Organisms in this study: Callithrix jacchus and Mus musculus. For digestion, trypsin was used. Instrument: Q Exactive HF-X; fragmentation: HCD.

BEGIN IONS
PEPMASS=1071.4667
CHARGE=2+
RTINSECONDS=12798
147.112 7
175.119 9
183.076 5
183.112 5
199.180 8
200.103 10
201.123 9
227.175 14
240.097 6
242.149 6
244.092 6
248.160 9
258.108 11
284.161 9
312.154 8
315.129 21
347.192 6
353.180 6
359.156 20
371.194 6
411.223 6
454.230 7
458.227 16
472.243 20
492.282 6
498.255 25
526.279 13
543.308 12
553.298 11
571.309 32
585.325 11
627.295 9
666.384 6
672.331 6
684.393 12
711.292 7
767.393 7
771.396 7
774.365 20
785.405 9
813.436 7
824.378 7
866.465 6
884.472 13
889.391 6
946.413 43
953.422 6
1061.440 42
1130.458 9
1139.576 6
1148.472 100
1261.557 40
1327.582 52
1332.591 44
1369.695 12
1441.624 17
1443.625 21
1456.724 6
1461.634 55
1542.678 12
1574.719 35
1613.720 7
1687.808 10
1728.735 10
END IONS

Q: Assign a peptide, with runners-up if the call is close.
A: AQDVDATNPNYEIMC[Carboxymethyl]MIR (99%)

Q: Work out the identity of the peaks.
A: 175.119 y1, 711.292 y5, 824.378 y6, 953.422 y7, 1327.582 y10, 1441.624 y11, 1542.678 y12, 1613.720 y13, 1728.735 y14, 200.103 b2, 315.129 b3, 183.076 b2-NH3

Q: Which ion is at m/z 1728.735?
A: m/z: 1728.735 | Ion: y14 | Description: the last 14 residues (DATNPNYEIMCMIR), charge 1+

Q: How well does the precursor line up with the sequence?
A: The theoretical m/z is 1071.4687, which gives an error of -1.8 ppm.